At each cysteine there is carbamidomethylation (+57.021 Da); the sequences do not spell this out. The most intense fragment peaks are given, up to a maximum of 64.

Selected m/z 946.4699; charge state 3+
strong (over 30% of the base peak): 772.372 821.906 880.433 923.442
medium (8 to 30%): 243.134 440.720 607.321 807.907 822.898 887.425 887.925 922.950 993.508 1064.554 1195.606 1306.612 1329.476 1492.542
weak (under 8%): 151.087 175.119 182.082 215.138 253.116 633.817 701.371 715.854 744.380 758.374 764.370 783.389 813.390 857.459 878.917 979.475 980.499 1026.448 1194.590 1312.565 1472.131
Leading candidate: DVVHGVHIHGTNYNVMAIPGTVGYMR
Conf.: good, 90%
Alternative assignments: none
Molecular formula: C125H193N37O35S2 | Theoretical neutral mass: 2836.3901 Da | Precursor mass error: -0.8 ppm | Share of listed intensity explained: 68% | Source protein: Cytochrome c oxidase subunit II (coxB2, O67936) | Position in protein: 29-54 | Precursor neutral mass: 2836.388 Da
Fragment annotation: 175.119 = y1 | 783.389 = y7 | 880.433 = y8 | 440.720 = y8 2+ | 993.508 = y9 | 1064.554 = y10 | 1195.606 = y11 | 607.321 = b6 | 744.380 = b7 | 857.459 = b8 | 633.817 = b12 2+ | 772.372 = b14 2+ | 821.906 = b15 2+ | 887.425 = b16 2+ | 922.950 = b17 2+ | 979.475 = b18 2+ | 813.390 = b15-NH3 2+ | 878.917 = b16-NH3 2+ | 887.925 = b16 2+ isotope

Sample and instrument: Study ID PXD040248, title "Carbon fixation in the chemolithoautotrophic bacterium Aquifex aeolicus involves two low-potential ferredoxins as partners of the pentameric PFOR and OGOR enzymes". The specimen is from Aquifex aeolicus. The sample: strain: VF5; material: cells; medium: SME mineral medium with thiosulfate under H2/CO2; time: late exponential phase; extract: total protein extract (5% SDS), S-Trap digestion. Proteolysis was carried out with trypsin. Mass spectrometer: Q Exactive. Fragmentation method: HCD.